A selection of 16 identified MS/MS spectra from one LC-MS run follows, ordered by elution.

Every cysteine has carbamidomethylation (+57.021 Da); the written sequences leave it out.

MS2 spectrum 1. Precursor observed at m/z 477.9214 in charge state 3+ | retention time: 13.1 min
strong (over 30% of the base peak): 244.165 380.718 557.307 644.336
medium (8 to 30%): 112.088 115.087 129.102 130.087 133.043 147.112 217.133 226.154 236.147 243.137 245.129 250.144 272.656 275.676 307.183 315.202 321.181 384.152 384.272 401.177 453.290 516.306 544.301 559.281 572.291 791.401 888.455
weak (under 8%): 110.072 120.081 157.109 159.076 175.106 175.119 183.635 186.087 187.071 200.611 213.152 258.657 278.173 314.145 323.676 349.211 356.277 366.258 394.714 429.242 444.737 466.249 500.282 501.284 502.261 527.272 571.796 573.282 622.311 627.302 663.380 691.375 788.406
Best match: RKVCPFSGANAPK
Confidence in the match: near certain
Lower-ranked matches: none in contention
Calculated mass: 1430.7453 Da
Protein's organism: Caulobacter vibrioides
Precursor neutral mass: 1430.742 Da
Matched peaks:
- 112.088: imm(R-NH3)
- 120.081: imm(F)
- 129.102: y1-H2O
- 130.087: y1-NH3
- 133.043: imm(C(cam))
- 147.112: y1
- 183.635: b3-H2O++
- 186.087: internal AN
- 217.133: internal PF-CO
- 226.154: y2-H2O
- 244.165: y2
- 245.129: internal PF
- 272.656: b4++
- 314.145: internal GANA
- 315.202: y3
- 321.181: b5++
- 356.277: a3
- 366.258: b3-H2O
- 384.272: b3
- 394.714: b6++
- 429.242: y4
- 444.737: y9++
- 500.282: y5
- 502.261: b9++
- 516.306: a4
- 527.272: b4-NH3
- 544.301: b4
- 557.307: y6
- 559.281: b10++
- 627.302: y7-NH3
- 644.336: y7
- 791.401: y8
- 888.455: y9

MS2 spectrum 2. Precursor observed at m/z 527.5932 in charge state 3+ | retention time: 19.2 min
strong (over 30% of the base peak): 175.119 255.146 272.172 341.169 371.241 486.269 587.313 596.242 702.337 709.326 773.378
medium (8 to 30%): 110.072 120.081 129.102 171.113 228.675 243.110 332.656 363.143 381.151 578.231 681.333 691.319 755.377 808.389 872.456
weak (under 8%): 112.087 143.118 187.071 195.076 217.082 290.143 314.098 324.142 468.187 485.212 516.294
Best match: NEHSQIVADTDVPR
Confidence in the match: near certain
Lower-ranked matches: none in contention
Calculated mass: 1579.7590 Da
Protein's organism: Caulobacter vibrioides
Precursor neutral mass: 1579.758 Da
Matched peaks:
- 110.072: imm(H)
- 112.087: imm(R-NH3)
- 143.118: internal VA-CO
- 171.113: internal VA
- 175.119: y1
- 187.071: internal AD
- 217.082: internal DT
- 255.146: y2-NH3
- 272.172: y2
- 363.143: b3-H2O
- 371.241: y3
- 381.151: b3
- 468.187: b4
- 486.269: y4
- 578.231: b5-H2O
- 587.313: y5
- 596.242: b5
- 681.333: a6
- 691.319: b6-H2O
- 702.337: y6
- 709.326: b6
- 755.377: y7-H2O
- 773.378: y7
- 808.389: b7
- 872.456: y8

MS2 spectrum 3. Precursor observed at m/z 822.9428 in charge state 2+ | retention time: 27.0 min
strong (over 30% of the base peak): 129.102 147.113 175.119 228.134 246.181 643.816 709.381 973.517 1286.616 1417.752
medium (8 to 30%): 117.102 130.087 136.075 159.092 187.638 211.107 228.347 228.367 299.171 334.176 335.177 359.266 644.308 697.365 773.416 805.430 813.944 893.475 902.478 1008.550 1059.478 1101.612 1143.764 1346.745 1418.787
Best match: VQASGTKAEAVEDLVK
Confidence in the match: near certain
Lower-ranked matches: none in contention
Calculated mass: 1643.8730 Da
Protein's organism: Caulobacter vibrioides
Precursor neutral mass: 1643.871 Da
Matched peaks:
- 129.102: y1-H2O
- 130.087: y1-NH3
- 147.113: y1
- 211.107: b2-NH3
- 228.134: b2
- 246.181: y2
- 299.171: b3
- 359.266: y3
- 643.816: b13++
- 709.381: y14++
- 773.416: y15++
- 813.944: p-H2O++
- 902.478: y8
- 973.517: y9
- 1101.612: y10
- 1286.616: b13
- 1417.752: y14

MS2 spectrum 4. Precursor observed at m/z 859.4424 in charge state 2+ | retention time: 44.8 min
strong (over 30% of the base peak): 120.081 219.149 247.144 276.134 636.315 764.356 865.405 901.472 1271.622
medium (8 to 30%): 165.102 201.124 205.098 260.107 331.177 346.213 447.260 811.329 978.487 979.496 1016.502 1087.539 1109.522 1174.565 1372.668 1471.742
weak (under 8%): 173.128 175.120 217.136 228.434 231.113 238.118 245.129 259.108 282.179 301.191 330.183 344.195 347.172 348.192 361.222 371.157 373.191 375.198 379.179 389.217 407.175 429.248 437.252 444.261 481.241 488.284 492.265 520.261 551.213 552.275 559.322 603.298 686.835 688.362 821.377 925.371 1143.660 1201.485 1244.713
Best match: FVVTPSADGGVEALREA
Confidence in the match: near certain
Lower-ranked matches: none in contention
Calculated mass: 1716.8683 Da
Protein's organism: Caulobacter vibrioides
Precursor neutral mass: 1716.870 Da
Matched peaks:
- 120.081: imm(F)
- 173.128: internal VT-CO
- 201.124: internal VT
- 219.149: a2
- 247.144: b2
- 346.213: b3
- 371.157: internal PSAD
- 375.198: y3
- 429.248: b4-H2O
- 447.260: b4
- 488.284: y4
- 559.322: y5
- 636.315: y13++
- 686.835: y14++
- 688.362: y6
- 901.472: y9
- 1016.502: y10
- 1087.539: y11
- 1174.565: y12
- 1271.622: y13
- 1372.668: y14
- 1471.742: y15
Another precursor seems to contribute: FQAGLFENPYCDEK (2+), giving b2 276.134, b3 347.172, y4 551.213, y6 811.329, y7 925.371, y9 1201.485

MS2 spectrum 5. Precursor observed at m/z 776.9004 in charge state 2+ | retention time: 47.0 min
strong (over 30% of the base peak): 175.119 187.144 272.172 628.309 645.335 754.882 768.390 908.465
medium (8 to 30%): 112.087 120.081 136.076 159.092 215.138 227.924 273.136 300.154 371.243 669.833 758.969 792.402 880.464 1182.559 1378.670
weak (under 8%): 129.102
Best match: TLRENFFPPFER
Confidence in the match: very likely
Lower-ranked matches: none in contention
Calculated mass: 1551.7834 Da
Protein's organism: Caulobacter vibrioides
Precursor neutral mass: 1551.786 Da
Matched peaks:
- 112.087: imm(R-NH3)
- 120.081: imm(F)
- 175.119: y1
- 187.144: a2
- 215.138: b2
- 371.243: b3
- 628.309: y5-NH3
- 645.335: y5
- 669.833: y10++
- 768.390: p-NH3++
- 792.402: y6
- 880.464: a7
- 908.465: b7
- 1182.559: y9
- 1378.670: b11

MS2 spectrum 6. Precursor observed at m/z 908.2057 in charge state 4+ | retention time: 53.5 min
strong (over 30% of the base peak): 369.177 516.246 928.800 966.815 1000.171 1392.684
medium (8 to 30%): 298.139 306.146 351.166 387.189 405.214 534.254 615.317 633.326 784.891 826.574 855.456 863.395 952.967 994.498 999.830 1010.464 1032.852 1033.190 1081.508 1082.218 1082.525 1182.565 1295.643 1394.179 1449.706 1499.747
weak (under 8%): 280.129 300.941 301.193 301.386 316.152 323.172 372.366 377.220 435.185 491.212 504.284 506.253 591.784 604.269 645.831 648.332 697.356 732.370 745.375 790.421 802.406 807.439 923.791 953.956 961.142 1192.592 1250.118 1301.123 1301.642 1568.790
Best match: EVSAFVVNPSTVQRPNPPTDAQLTAFMKENADR
Confidence in the match: very likely
Lower-ranked matches: none in contention
Calculated mass: 3628.7944 Da
Protein's organism: Caulobacter vibrioides
Precursor neutral mass: 3628.794 Da
Matched peaks:
- 298.139: b3-H2O
- 306.146: internal SAF
- 316.152: b3
- 369.177: b4-H2O
- 387.189: b4
- 405.214: internal VSAF
- 516.246: b5-H2O
- 534.254: b5
- 591.784: y10++
- 604.269: y5
- 615.317: b6-H2O
- 633.326: b6
- 648.332: y11++
- 732.370: y6
- 863.395: y7
- 928.800: y25+++
- 952.967: y17++
- 966.815: y26+++
- 999.830: y27+++
- 1000.171: y27+++ 13C
- 1010.464: y8
- 1032.852: y28+++
- 1033.190: y28+++ 13C
- 1081.508: y9
- 1182.565: y10
- 1250.118: y22++
- 1295.643: y11
- 1301.642: b25-H2O++
- 1392.684: y25++
- 1449.706: b27++

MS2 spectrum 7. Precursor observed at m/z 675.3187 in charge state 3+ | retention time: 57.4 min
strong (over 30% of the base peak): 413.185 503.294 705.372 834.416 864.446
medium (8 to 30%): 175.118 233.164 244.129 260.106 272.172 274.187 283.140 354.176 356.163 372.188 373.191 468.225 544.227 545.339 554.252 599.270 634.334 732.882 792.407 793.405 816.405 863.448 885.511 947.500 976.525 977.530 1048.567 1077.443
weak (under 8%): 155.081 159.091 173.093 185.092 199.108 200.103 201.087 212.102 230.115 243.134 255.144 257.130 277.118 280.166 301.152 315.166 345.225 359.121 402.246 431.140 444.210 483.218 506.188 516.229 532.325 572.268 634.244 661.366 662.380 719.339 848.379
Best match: SGVAEGAFENDLEAMTQVR
Confidence in the match: near certain
Lower-ranked matches: none in contention
Calculated mass: 2022.9317 Da
Protein's organism: Caulobacter vibrioides
Precursor neutral mass: 2022.934 Da
Matched peaks:
- 175.118: y1
- 244.129: b3
- 274.187: y2
- 315.166: b4
- 359.121: internal END
- 402.246: y3
- 444.210: b5
- 483.218: b6-H2O
- 503.294: y4
- 506.188: internal FEND
- 554.252: b7-H2O
- 572.268: b7
- 634.334: y5
- 705.372: y6
- 719.339: b8
- 816.405: y7-H2O
- 834.416: y7
- 848.379: b9
- 947.500: y8
- 1077.443: b11
Another precursor seems to contribute: AGATAIAMEFIPR (2+), giving b3 200.103, y2 272.172, b4 301.152, b5 372.188, y4 532.325, y5 661.366, y6 792.407, y7 863.448, y8 976.525

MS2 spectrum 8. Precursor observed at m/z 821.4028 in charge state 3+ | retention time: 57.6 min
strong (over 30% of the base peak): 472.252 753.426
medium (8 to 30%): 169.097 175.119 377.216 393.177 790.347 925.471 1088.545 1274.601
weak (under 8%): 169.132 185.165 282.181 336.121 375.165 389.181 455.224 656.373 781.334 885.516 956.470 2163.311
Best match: YTQLPAGASWIGEYGDPAIPAER
Confidence in the match: very likely
Lower-ranked matches: none in contention
Calculated mass: 2461.1914 Da
Protein's organism: Caulobacter vibrioides
Precursor neutral mass: 2461.187 Da
Matched peaks:
- 169.097: internal PA
- 175.119: y1
- 282.181: internal LPA
- 336.121: internal YGD
- 375.165: b3-H2O
- 377.216: y7++
- 393.177: b3
- 455.224: y4-NH3
- 472.252: y4
- 656.373: y6
- 753.426: y7
- 925.471: y9
- 1088.545: y10
- 1274.601: y12

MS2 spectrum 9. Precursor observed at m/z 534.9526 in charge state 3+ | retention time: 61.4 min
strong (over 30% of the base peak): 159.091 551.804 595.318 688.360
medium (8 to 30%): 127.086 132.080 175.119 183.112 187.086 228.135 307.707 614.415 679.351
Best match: GAVWSPFEDILGRR
Confidence in the match: very likely
Lower-ranked matches: none in contention
Calculated mass: 1601.8314 Da
Protein's organism: Caulobacter vibrioides
Precursor neutral mass: 1601.836 Da
Matched peaks:
- 159.091: imm(W)
- 175.119: y1
- 228.135: b3
- 307.707: y5++
- 551.804: y9++
- 595.318: y10++
- 614.415: y5
- 679.351: y11-H2O++
- 688.360: y11++

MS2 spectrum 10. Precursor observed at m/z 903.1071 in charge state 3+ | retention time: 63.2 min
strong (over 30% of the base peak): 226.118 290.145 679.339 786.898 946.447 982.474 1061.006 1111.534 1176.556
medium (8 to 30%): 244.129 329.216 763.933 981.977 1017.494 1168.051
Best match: ATALETSAAGFDWAFGPTLAAPRDDR
Confidence in the match: very likely
Lower-ranked matches: none in contention
Calculated mass: 2706.3038 Da
Protein's organism: Caulobacter vibrioides
Precursor neutral mass: 2706.299 Da
Matched peaks:
- 226.118: b3-H2O
- 244.129: b3
- 290.145: y2
- 786.898: y14++
- 946.447: y17++
- 981.977: y18++
- 982.474: y18++ 13C
- 1017.494: y19++
- 1061.006: y20++
- 1111.534: y21++

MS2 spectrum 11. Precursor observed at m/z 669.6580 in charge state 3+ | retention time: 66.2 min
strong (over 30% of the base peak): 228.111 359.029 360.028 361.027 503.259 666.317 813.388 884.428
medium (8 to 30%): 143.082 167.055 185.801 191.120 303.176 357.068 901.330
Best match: AAEAQGDPIAAQAFYAEGAR
Confidence in the match: very likely
Lower-ranked matches: none in contention
Calculated mass: 2005.9494 Da
Protein's organism: Caulobacter vibrioides
Precursor neutral mass: 2005.952 Da
Matched peaks:
- 143.082: b2
- 303.176: y3
- 503.259: y5
- 666.317: y6
- 813.388: y7
- 884.428: y8

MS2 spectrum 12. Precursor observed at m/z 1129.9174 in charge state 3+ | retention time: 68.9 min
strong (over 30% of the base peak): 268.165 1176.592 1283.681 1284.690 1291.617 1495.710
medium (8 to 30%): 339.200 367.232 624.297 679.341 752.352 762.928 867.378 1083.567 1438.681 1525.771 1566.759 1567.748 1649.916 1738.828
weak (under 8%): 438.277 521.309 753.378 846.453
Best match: LSPDKTADLTGLAPAVVATAGFDPLVDQGEGYAK
Confidence in the match: very likely
Lower-ranked matches: none in contention
Calculated mass: 3386.7246 Da
Protein's organism: Caulobacter vibrioides
Precursor neutral mass: 3386.730 Da
Matched peaks:
- 268.165: internal PAV
- 339.200: internal GLAP
- 367.232: internal PAVV
- 624.297: y6
- 752.352: y7
- 867.378: y8
- 1176.592: y11
- 1283.681: b13
- 1284.690: b13 13C
- 1291.617: y12
- 1438.681: y13
- 1495.710: y14
- 1566.759: y15
- 1649.916: b17
- 1738.828: y17

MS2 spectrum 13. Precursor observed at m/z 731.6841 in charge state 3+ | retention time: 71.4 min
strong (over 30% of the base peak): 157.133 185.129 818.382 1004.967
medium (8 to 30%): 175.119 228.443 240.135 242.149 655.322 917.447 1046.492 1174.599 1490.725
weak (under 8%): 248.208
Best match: ALGSIDFDAEKEVYAFFDR
Confidence in the match: very likely
Lower-ranked matches: none in contention
Calculated mass: 2192.0426 Da
Protein's organism: Caulobacter vibrioides
Precursor neutral mass: 2192.030 Da
Matched peaks:
- 157.133: a2
- 175.119: y1
- 185.129: b2
- 242.149: b3
- 655.322: y5
- 818.382: y6
- 917.447: y7
- 1004.967: y17++
- 1046.492: y8

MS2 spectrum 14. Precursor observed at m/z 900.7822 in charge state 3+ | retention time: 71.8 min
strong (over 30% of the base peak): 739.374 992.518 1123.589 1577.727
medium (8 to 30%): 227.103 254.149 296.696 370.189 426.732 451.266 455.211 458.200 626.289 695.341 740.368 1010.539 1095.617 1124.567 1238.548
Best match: RADDPAILASLPEIDDEALEDLYR
Confidence in the match: very likely
Lower-ranked matches: none in contention
Calculated mass: 2699.3290 Da
Protein's organism: Caulobacter vibrioides
Precursor neutral mass: 2699.325 Da
Matched peaks:
- 227.103: internal PE
- 370.189: b7++
- 426.732: b8++
- 451.266: y3
- 455.211: internal PEID
- 458.200: b4
- 626.289: b6
- 695.341: y5
- 739.374: b7
- 992.518: b10-H2O
- 1010.539: b10
- 1095.617: a11
- 1123.589: b11
- 1238.548: y10
- 1577.727: y13

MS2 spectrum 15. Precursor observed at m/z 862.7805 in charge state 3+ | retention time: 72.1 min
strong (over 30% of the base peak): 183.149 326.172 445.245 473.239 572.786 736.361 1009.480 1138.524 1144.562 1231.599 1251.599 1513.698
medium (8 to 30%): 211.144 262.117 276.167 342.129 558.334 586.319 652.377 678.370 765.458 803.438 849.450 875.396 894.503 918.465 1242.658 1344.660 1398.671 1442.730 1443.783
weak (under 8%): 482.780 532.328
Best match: VREPGILESFNLSPEDAEALIMR
Confidence in the match: very likely
Lower-ranked matches: none in contention
Calculated mass: 2585.3159 Da
Protein's organism: Caulobacter vibrioides
Precursor neutral mass: 2585.320 Da
Matched peaks:
- 342.129: internal PED
- 532.328: y4
- 572.786: y10++
- 652.377: b6
- 678.370: b12++
- 765.458: b7
- 803.438: y7
- 894.503: b8
- 918.465: y8
- 1144.562: y10
- 1231.599: y11
- 1242.658: b11

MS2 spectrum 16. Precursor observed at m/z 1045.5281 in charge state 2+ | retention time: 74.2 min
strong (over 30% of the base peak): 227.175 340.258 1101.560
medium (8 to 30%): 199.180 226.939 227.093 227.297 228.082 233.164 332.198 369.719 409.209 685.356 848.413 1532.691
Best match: LLLFAGGDSDPGVYYIFDK
Confidence in the match: very likely
Lower-ranked matches: none in contention
Calculated mass: 2089.0408 Da
Protein's organism: Caulobacter vibrioides
Precursor neutral mass: 2089.042 Da
Matched peaks:
- 199.180: a2
- 227.175: b2
- 332.198: internal LFA
- 340.258: b3
- 409.209: y3
- 685.356: y5
- 848.413: y6
- 1101.560: y9
- 1532.691: y14

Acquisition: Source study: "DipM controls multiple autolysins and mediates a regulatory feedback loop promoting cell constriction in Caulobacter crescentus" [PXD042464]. Source species: Caulobacter vibrioides. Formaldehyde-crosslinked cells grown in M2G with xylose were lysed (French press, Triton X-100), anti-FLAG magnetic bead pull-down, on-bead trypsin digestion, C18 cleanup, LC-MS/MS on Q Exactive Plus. Conditions of this sample: strain: NA1000 derivative; material: cells; extract: anti-FLAG co-immunoprecipitation after formaldehyde crosslinking. The protease here was trypsin. Run on Q Exactive Plus, fragmented with HCD.